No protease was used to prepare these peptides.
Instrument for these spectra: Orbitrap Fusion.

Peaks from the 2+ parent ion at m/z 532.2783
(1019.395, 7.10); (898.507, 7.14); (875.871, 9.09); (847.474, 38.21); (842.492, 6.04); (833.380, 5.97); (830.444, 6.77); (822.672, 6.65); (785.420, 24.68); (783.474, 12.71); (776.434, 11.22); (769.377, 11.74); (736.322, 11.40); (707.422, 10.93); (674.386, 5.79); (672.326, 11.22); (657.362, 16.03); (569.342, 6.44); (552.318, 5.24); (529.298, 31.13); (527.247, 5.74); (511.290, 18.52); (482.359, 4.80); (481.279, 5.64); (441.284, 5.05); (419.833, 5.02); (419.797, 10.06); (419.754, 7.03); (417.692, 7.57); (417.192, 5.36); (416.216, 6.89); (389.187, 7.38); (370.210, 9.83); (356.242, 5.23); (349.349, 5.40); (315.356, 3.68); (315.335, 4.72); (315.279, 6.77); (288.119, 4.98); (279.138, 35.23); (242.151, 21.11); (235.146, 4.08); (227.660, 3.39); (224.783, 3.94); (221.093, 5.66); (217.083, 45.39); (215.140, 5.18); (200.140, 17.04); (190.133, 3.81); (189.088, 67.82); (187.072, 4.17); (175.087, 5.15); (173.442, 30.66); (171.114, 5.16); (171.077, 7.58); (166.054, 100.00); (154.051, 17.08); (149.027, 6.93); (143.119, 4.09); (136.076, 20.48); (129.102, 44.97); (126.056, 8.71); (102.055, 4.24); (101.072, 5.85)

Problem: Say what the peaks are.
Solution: 101.072 = imm. Q; 102.055 = imm. E; 166.054 = y1+; 189.088 = a2+; 200.140 = internal AK; 215.140 = y2-CH4SO+; 217.083 = b2+; 242.151 = internal IQ; 279.138 = y2+; 288.119 = b3+; 370.210 = internal IQQ; 389.187 = y3-H2O+; 416.216 = b4+; 441.284 = internal AKIQ; 511.290 = b5-H2O+; 529.298 = b5+; 657.362 = b6+; 776.434 = y6+; 783.474 = y7-CH4SO+; 785.420 = b7+; 830.444 = y7-NH3+; 847.474 = y7+; 898.507 = b8+

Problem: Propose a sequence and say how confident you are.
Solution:
- SEAKIQQLM[Oxidation] [99%]

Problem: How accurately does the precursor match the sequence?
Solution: The theoretical m/z is 532.2762, which gives an error of +3.9 ppm.

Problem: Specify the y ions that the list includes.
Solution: y1, y2, y6 and y7.

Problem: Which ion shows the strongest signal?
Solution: Peak at m/z 166.054, assigned y1+: the last residue (M), charge 1+.